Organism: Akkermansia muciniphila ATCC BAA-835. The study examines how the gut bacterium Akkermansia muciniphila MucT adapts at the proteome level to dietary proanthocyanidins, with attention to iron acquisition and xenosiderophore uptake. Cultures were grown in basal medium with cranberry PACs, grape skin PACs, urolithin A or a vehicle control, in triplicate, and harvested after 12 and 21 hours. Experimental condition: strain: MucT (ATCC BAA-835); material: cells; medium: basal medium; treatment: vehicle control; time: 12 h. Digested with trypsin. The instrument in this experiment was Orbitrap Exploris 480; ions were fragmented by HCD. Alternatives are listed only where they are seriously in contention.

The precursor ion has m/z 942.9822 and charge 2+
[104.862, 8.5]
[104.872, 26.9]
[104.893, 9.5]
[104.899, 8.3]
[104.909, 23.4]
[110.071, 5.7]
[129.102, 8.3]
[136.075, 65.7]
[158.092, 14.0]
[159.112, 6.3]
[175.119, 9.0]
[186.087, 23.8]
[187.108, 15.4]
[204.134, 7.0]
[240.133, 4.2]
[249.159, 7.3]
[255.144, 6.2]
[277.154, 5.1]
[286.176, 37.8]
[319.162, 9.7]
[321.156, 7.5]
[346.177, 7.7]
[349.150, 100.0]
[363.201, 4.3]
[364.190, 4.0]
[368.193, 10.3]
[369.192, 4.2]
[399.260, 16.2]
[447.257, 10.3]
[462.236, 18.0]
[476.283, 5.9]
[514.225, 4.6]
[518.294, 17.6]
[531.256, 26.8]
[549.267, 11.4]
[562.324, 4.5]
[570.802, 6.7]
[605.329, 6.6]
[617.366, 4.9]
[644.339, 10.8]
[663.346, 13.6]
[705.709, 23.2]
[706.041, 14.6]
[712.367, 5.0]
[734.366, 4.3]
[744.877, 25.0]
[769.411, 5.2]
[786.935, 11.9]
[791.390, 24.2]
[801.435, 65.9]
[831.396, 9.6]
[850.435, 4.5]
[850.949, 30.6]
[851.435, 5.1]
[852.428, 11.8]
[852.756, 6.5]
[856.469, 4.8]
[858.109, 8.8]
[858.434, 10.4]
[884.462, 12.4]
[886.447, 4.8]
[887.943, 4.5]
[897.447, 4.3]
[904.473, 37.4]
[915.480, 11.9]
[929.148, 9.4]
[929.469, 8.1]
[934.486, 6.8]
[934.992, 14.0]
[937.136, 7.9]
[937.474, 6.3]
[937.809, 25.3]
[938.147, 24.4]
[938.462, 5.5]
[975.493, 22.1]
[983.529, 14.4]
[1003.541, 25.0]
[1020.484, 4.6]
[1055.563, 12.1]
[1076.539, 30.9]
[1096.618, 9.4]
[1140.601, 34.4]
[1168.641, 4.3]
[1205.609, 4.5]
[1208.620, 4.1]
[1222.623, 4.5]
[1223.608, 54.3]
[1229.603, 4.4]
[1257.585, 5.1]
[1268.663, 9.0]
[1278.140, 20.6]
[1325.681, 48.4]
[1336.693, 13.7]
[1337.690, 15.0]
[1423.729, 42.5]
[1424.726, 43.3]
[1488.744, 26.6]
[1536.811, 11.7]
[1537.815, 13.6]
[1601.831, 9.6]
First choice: NAYISIFTC[+71.0371]PSVAKDGK
Conf.: 0.75
Alternative assignments: something else, 0.25
Ions assigned:
129.102  y1-H2O+
136.075  imm(Y)
158.092  a2+
186.087  b2+
187.108  y2-NH3+
204.134  y2+
319.162  y3+
321.156  a3+
346.177  int. YIS-H2O
349.150  b3+
364.190  int. YIS
447.257  y4+
462.236  b4+
518.294  y5+
531.256  b5-H2O+
549.267  b5+
617.366  y6+
644.339  b6-H2O+
712.367  y13++
850.435  y15++
975.493  y9+
1076.539  y10+
1205.609  y11-H2O+
1223.608  y11+
1336.693  y12+
1337.690  y12+ M+1
1423.729  y13+
1424.726  y13+ M+1
1536.811  y14+
1537.815  y14+ M+1